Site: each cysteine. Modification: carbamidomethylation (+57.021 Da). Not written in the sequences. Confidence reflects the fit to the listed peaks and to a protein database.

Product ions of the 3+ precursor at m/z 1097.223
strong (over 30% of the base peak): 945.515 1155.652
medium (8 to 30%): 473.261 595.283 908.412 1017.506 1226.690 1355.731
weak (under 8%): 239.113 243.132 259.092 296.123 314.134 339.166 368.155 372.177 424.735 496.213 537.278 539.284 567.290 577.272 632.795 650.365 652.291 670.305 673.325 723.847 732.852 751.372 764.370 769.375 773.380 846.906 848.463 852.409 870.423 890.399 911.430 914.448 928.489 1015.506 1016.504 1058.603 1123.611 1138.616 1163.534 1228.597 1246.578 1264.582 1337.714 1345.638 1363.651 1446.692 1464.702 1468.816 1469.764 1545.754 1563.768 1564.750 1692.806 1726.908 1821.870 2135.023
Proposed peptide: THEAGVPSEPSATVTVEELEAPLPPTLSFQR
Probability correct: 99%
Modifications: none
Calculated monoisotopic mass: 3288.6514 Da
Order taken from the database: T1-H2, A4-G5, P7-E9, P10-A12, P25-T26, S28-R31
Peak assignments: b2 239.113, EL internal 243.132, EE internal 259.092, PSE-H2O internal 296.123, PSE internal 314.134, b3 368.155, EEL internal 372.177, y7^2+ 424.735, y8^2+ 473.261, b5 496.213, y4 537.278, a6 567.290, b6-H2O 577.272, b6 595.283, b13^2+ 632.795, y5 650.365, b14-H2O^2+ 673.325, b15-H2O^2+ 723.847, b15^2+ 732.852, b16-H2O^2+ 773.380, b17^2+ 846.906, y7 848.463, b9-H2O 890.399, b9 908.412, b18^2+ 911.430, y8-NH3 928.489, y8 945.515, y9 1058.603, y10 1155.652, b12 1163.534, y11 1226.690, b13-H2O 1246.578, b13 1264.582, y12-H2O 1337.714, b14-H2O 1345.638, y12 1355.731, b14 1363.651, b15-H2O 1446.692, b15 1464.702, y13 1468.816, b16-H2O 1545.754, b16 1563.768, b17 1692.806, y15 1726.908, b21 2135.023

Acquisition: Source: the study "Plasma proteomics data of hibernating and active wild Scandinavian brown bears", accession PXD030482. Sample species: Ursus arctos arctos. Experimental condition: material: blood plasma (EDTA); extract: 50K MWCO filter permeate. Digestion protease: trypsin. Acquired on Q Exactive HF with HCD.